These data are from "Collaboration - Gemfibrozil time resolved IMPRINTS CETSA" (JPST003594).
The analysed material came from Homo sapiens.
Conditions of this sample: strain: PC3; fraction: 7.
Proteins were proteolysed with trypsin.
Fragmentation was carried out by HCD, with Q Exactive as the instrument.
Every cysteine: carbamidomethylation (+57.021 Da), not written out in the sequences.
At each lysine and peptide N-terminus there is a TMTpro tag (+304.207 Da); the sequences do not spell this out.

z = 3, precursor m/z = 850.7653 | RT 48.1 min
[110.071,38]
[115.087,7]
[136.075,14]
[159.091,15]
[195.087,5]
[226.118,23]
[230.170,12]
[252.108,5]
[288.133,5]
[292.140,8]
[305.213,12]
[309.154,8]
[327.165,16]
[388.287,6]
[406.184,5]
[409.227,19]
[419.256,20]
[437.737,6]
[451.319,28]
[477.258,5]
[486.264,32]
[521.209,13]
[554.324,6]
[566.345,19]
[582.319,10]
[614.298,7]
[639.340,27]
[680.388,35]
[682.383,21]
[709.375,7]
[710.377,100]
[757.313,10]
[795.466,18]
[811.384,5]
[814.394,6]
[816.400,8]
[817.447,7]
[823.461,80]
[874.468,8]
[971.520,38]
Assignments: 110.07 (imm(H)); 136.08 (imm(Y)); 159.09 (imm(W)); 195.09 (int(GH)); 226.12 (int(PQ)); 252.11 (int(HN)); 288.13 (int(TW)); 292.14 (int(PGH)); 305.21 (intact tag); 309.15 (int(PQT-H2O)); 327.17 (int(PQT)); 406.18 (int(PGHN)); 409.23 (y4^2+); 419.26 (b1); 437.74 (y5^2+); 451.32 (y1); 477.26 (y6-H2O^2+); 486.26 (y6^2+); 521.21 (int(PGHND)); 554.32 (a2); 566.35 (y2); 582.32 (b2); 639.34 (b3); 680.39 (y3); 682.38 (a4); 710.38 (b4); 757.31 (int(PQTWED)); 795.47 (a5); 817.45 (y4); 823.46 (b5); 874.47 (y5); 971.52 (y6)
Best candidate: NYGAIPQTWEDPGHNDK
Confidence in the match: 99%
Mods: only the fixed ones
Molecular formula: C101[13C]14H170N26[15N]4O35
Error: -2.2 ppm
Explained intensity: 92%
Backbone bonds with an ion: 11 of 16
Source protein: Inorganic pyrophosphatase (PPA1, Q15181)
Position in protein: 93-109
Species: Homo sapiens
Residues whose order the peaks leave open: P6-D11